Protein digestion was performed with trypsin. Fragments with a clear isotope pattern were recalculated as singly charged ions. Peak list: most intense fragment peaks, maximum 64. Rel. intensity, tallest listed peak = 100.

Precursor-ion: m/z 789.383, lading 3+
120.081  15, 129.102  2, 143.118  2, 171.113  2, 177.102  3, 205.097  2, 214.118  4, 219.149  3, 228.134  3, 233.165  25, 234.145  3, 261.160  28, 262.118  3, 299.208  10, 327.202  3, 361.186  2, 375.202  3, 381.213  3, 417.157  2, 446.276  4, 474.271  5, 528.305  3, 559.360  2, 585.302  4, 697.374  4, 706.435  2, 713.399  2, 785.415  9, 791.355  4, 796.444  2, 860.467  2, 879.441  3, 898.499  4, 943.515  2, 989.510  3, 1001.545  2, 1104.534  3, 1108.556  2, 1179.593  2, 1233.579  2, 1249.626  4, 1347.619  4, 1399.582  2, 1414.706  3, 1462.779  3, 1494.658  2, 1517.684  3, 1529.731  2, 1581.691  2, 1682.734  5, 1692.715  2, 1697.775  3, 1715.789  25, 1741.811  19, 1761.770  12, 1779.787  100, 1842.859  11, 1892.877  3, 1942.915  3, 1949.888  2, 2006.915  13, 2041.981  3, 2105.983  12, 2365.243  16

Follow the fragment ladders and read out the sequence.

Converting the precursor at m/z 789.383 (3+) to neutral mass gives 2365.127 Da.

Here is the y series, read from the C-terminus and starting from water plus a proton (19.018):
y2 234.145: +215.127 = perhaps K + S (order unknown)
y3 381.213: +147.068 = F
y5 585.302: +204.089 = perhaps F + G (order unknown)
y6 713.399: +128.097 = K
y7 860.467: +147.068 = F
y8 989.510: +129.043 = E
y9 1104.534: +115.024 = D
y10 1233.579: +129.045 = E
y11 1347.619: +114.040 = N
y12 1494.658: +147.039 = M(+15.99)
y13 1581.691: +87.033 = S
y14 1682.734: +101.043 = T
y15 1779.787: +97.053 = P
y16 1892.877: +113.090 = L/I
y17 1949.888: +57.011 = G
y18 2006.915: +57.027 = G
y19 2105.983: +99.068 = V
End of the y ladder to MH+: 260.15 = perhaps F + L/I (order unknown)

Stepping through the b ions from the N-terminus, beginning from a proton (1.007):
b2 261.160: +260.153 = perhaps F + L/I (order unknown)
b 474.271: +213.111 = perhaps G + R, or N + V (order unknown)

Partial sequence: [gap 260.153]VGGLPTSM(ox)NEDEFK[gap 204.089]F[gap 215.127]. Any L could be I.

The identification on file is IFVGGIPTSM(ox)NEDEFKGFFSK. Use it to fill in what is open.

260.153 Da is IF, whose residues add up to 260.152.
204.089 Da is GF, whose residues add up to 204.090.
215.127 Da is SK, whose residues add up to 215.127.
The whole peptide comes to 2365.130 Da, against 2365.127 measured.

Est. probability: 0.99
Peaks accounted for:
| m/z | ion |
|---|---|
| 120.081 | F immonium |
| 129.102 | y1-H2O |
| 143.118 | internal GI-CO |
| 171.113 | internal GI |
| 177.102 | internal GF-CO |
| 205.097 | internal GF |
| 214.118 | internal VGG |
| 228.134 | internal GGI |
| 233.165 | a2 |
| 234.145 | y2 |
| 261.160 | b2 |
| 327.202 | internal VGGI |
| 361.186 | internal FVGG |
| 381.213 | y3 |
| 446.276 | a5 |
| 474.271 | b5 |
| 585.302 | y5 |
| 713.399 | y6 |
| 791.355 | y13²⁺ |
| 860.467 | y7 |
| 989.510 | y8 |
| 1104.534 | y9 |
| 1233.579 | y10 |
| 1347.619 | y11 |
| 1494.658 | y12 |
| 1517.684 | y13-CH4SO |
| 1581.691 | y13 |
| 1682.734 | y14 |
| 1715.789 | y15-CH4SO |
| 1761.770 | y15-H2O |
| 1779.787 | y15 |
| 1892.877 | y16 |
| 1942.915 | y18-CH4SO |
| 1949.888 | y17 |
| 2006.915 | y18 |
| 2041.981 | y19-CH4SO |
| 2105.983 | y19 |